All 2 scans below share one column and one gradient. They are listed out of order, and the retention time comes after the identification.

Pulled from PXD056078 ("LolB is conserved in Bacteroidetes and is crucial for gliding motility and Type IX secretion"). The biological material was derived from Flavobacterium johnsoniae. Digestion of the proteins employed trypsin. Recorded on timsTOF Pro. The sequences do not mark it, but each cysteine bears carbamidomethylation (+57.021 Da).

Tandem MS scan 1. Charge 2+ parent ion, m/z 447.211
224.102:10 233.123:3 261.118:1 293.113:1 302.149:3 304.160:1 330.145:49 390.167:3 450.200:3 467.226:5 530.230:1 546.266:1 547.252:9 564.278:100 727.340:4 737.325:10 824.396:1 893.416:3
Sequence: S[-18.0106]LM[+15.9949]PEYR
Match confidence: probable
Peak labels: 293.113 int EY, 302.149 a3, 330.145 b3, 390.167 int PEY, 450.200 y3-NH3, 467.226 y3, 546.266 y4-H2O, 547.252 y4-NH3, 564.278 y4, 824.396 y6, 893.416 prec
RT (min): 17.9

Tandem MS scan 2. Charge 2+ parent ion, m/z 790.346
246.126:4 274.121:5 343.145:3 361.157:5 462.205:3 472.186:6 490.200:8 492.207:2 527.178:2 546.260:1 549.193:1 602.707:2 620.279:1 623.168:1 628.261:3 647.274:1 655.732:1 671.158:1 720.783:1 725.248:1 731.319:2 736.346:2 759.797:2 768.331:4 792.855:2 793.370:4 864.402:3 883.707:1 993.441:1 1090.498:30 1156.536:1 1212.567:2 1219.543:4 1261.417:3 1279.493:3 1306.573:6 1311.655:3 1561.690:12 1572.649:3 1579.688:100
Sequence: CLSEPEAGSDATSQK
Match confidence: confident
Peak labels: 246.126 a2, 274.121 b2, 343.145 b3-H2O, 361.157 b3, 472.186 b4-H2O, 490.200 b4, 736.346 y7, 793.370 y8, 864.402 y9, 993.441 y10, 1090.498 y11, 1219.543 y12, 1306.573 y13, 1579.688 prec
RT (min): 15.2